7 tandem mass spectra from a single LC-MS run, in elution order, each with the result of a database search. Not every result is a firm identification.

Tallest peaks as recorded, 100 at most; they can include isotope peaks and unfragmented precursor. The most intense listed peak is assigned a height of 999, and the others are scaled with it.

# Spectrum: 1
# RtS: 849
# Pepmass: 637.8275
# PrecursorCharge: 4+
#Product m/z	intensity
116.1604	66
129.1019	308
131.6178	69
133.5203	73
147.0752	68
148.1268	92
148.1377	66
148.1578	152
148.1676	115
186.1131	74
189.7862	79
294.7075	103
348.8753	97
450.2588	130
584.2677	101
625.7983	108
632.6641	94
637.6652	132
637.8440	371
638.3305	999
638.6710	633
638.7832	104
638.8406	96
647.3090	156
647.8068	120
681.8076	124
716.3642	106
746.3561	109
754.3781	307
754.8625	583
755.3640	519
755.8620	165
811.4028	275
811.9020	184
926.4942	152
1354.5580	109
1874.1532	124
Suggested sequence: SSLGEKGGPILGASPHHSSSGEEKAK via the M+1 peak, probability 60%
Labelled peaks: 129.1019: y1-H2O+ | 147.0752: a2+ | 647.3090: y12++ | 647.8068: y12++ isotope | 716.3642: b8+ | 746.3561: y15-NH3++ | 754.8625: y15++ | 755.3640: y15++ isotope | 755.8620: y15++ 2nd isotope | 811.4028: y16++ | 811.9020: y16++ isotope | 926.4942: b10+

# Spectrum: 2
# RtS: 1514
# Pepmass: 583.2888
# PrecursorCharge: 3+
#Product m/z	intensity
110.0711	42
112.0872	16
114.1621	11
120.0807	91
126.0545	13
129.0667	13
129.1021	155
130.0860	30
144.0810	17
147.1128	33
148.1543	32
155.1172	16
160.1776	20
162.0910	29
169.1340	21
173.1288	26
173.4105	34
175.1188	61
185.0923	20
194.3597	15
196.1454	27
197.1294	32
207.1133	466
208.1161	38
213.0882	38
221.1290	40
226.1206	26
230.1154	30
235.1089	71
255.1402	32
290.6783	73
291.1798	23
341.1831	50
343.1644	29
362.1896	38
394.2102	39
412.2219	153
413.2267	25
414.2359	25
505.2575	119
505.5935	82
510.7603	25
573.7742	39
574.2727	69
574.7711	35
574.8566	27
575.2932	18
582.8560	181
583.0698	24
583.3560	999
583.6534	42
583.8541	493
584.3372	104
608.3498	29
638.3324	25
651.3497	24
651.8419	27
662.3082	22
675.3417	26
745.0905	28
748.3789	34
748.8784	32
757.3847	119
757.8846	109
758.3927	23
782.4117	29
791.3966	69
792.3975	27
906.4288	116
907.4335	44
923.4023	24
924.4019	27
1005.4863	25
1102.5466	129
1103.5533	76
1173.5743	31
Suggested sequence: SFPDKAPVN(deam)GTEQTQK, probability 98%
Share of listed intensity explained: 44%
Labelled peaks: 120.0807: F immonium | 129.1021: y1-H2O+ | 130.0860: y1-NH3+ | 147.1128: y1+ | 169.1340: internal PV-CO | 185.0923: internal PD-CO | 197.1294: internal PV | 207.1133: a2+ | 208.1161: a2+ isotope | 213.0882: internal PD | 230.1154: internal QT | 235.1089: b2+ | 341.1831: internal PDK | 412.2219: internal PDKA | 413.2267: internal PDKA isotope | 505.2575: y14+++ | 505.5935: y14+++ isotope | 575.2932: b5+ | 608.3498: internal PDKAPV | 651.3497: y12++ | 748.3789: y14-H2O++ | 748.8784: y14-H2O++ isotope | 757.3847: y14++ | 757.8846: y14++ isotope | 758.3927: y14++ 2nd isotope | 791.3966: y7+ | 792.3975: y7+ isotope | 906.4288: y8+ | 907.4335: y8+ isotope | 1005.4863: y9+ | 1102.5466: y10+ | 1103.5533: y10+ isotope | 1173.5743: y11+

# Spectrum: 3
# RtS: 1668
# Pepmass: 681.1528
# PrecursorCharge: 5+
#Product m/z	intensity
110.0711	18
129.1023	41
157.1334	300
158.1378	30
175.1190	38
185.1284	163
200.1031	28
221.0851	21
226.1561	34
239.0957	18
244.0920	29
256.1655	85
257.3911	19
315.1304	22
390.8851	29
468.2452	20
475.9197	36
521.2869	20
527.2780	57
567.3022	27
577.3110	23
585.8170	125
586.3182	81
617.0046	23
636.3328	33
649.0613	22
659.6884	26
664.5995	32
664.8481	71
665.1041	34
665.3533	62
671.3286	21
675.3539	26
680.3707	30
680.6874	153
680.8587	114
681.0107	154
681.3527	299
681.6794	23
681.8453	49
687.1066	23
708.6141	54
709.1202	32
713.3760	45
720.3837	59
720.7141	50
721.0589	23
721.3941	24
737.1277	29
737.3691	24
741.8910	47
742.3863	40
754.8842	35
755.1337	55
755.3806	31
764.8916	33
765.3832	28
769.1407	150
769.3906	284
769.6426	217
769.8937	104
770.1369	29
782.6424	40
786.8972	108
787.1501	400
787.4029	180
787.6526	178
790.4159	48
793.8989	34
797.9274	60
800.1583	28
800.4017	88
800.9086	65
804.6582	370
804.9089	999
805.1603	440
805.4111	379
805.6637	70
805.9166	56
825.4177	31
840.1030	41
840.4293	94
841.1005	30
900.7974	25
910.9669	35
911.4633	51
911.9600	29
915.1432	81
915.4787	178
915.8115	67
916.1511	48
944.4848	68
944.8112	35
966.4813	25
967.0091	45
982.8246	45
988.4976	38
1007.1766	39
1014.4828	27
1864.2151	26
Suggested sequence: ALAAGADSPKTEEARPSPAPGPGTPTGTPTRTPSR via the M+2 peak, probability 90%
Share of listed intensity explained: 24%
Labelled peaks: 157.1334: a2+ | 158.1378: a2+ isotope | 175.1190: y1+ | 185.1284: b2+ | 200.1031: internal AAG | 244.0920: internal GAD | 256.1655: b3+ | 315.1304: internal AGAD | 390.8851: y11+++ | 475.9197: y14+++ | 527.2780: y16+++ | 577.3110: y11-NH3++ | 585.8170: y11++ | 586.3182: y11++ isotope | 636.3328: y12++ | 664.8481: y13++ | 665.3533: y13++ isotope | 713.3760: y14++ | 720.3837: y22+++ | 720.7141: y22+++ isotope | 741.8910: y15++ | 742.3863: y15++ isotope | 790.4159: y16++ | 840.1030: y25+++ | 910.9669: b19++ | 911.4633: b19++ isotope | 911.9600: b19++ 2nd isotope | 915.1432: y27+++ | 915.4787: y27+++ isotope | 915.8115: y27+++ 2nd isotope | 916.1511: y27+++ 3rd isotope | 966.4813: b11-NH3+

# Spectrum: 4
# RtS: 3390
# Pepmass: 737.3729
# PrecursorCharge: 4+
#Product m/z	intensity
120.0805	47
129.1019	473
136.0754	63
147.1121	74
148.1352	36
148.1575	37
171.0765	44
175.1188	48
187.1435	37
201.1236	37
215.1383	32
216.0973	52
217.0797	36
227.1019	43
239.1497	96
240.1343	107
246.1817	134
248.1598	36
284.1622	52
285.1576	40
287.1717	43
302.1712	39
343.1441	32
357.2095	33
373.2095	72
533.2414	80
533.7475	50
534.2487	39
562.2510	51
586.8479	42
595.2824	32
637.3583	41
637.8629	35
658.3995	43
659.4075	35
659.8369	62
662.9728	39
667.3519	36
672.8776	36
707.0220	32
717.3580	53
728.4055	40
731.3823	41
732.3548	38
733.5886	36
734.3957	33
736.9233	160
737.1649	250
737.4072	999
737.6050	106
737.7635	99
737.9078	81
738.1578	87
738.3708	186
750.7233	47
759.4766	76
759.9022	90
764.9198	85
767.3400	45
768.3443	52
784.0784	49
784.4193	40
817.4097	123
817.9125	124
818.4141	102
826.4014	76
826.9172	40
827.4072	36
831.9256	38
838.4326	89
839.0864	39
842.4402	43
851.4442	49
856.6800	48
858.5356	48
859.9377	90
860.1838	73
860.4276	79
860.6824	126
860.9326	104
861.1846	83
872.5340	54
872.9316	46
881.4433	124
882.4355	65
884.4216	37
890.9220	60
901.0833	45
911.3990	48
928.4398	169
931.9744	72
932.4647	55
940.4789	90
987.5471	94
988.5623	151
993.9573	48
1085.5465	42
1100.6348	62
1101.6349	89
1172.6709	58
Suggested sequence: QKPMNVGLSETQN(deam)GGMSQEAVGNIKVTK, probability 90%
Share of listed intensity explained: 23%
Labelled peaks: 120.0805: b2-H2O++ | 129.1019: y1-H2O+ | 147.1121: y1+ | 239.1497: b2-H2O+ | 240.1343: b2-NH3+ | 248.1598: y2+ | 637.3583: y12++ | 637.8629: y12++ isotope | 731.3823: y14++ | 759.4766: y7+ | 759.9022: y15++ | 817.4097: y16++ | 817.9125: y16++ isotope | 818.4141: y16++ 2nd isotope | 851.4442: b8-NH3+ | 858.5356: y8+ | 872.9316: y17-NH3++ | 881.4433: y17++ | 931.9744: y18++

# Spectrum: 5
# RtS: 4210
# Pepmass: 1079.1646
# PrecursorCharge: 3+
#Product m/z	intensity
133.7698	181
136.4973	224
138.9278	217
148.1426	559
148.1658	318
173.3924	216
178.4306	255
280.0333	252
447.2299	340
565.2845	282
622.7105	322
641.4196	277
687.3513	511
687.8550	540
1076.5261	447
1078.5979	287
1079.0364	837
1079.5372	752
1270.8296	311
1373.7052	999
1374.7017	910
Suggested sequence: SGMSPEQSRFQSDSSSYPTVDSNSLLGQSR via the M+1 peak, probability 60%
Labelled peaks: 447.2299: y4+ | 687.3513: y13++ | 687.8550: y13++ isotope | 1076.5261: y10+ | 1373.7052: y13+ | 1374.7017: y13+ isotope

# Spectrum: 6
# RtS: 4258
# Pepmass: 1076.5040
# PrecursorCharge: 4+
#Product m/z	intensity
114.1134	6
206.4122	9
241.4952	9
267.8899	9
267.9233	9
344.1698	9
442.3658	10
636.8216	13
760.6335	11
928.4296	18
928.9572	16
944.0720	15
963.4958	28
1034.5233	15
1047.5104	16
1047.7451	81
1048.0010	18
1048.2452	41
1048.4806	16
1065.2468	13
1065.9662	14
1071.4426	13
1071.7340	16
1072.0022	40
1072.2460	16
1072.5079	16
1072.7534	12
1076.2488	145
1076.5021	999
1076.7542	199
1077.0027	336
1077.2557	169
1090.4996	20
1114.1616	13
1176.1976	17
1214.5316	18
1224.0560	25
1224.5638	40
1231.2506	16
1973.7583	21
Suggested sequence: DGARPDVTESESGSPEYRQQSAVPLDEETHAGEDVAVFAR via the M+1 peak, probability 60%
Labelled peaks: 636.8216: y12++ | 928.4296: y17++ | 963.4958: y9+ | 1034.5233: y10+ | 1048.4806: y20-NH3++ | 1071.7340: prec-H2O++++ | 1072.0022: prec-NH3++++ | 1072.2460: prec-NH3++++ isotope | 1076.2488: prec++++ | 1076.5021: prec++++ isotope | 1076.7542: prec++++ 2nd isotope | 1077.0027: prec++++ 3rd isotope | 1224.0560: b23++ | 1224.5638: b23++ isotope

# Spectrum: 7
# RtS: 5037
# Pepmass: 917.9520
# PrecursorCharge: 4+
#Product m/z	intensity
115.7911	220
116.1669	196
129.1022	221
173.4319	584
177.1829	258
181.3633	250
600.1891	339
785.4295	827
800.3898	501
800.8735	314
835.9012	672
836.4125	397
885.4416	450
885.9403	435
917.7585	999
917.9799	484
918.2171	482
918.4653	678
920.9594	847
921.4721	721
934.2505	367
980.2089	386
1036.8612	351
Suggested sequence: ASKGAQAGTQVEEAEAEAVAVASGTAGGDDGGASGRPLPK via the M+1 peak, probability 60%
Labelled peaks: 129.1022: y1-H2O+ | 800.3898: y18++ | 835.9012: y19++ | 885.4416: y20++ | 885.9403: y20++ isotope | 920.9594: y21++

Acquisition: Species: Homo sapiens. The study asks which proteins bind the long noncoding RNA LINC01186 (SALIS), which promotes hepatocellular carcinoma. In vitro-transcribed full-length LINC01186 RNA and a control EGFP RNA were used to pull down proteins from HepG2 cell lysate, and the bound proteins were identified by LC-MS/MS. Sample details: strain: HepG2; material: cell lysate; extract: RNA pulldown, in-gel tryptic digest. Digestion of the proteins employed trypsin. Instrument: Orbitrap Fusion; fragmentation: HCD.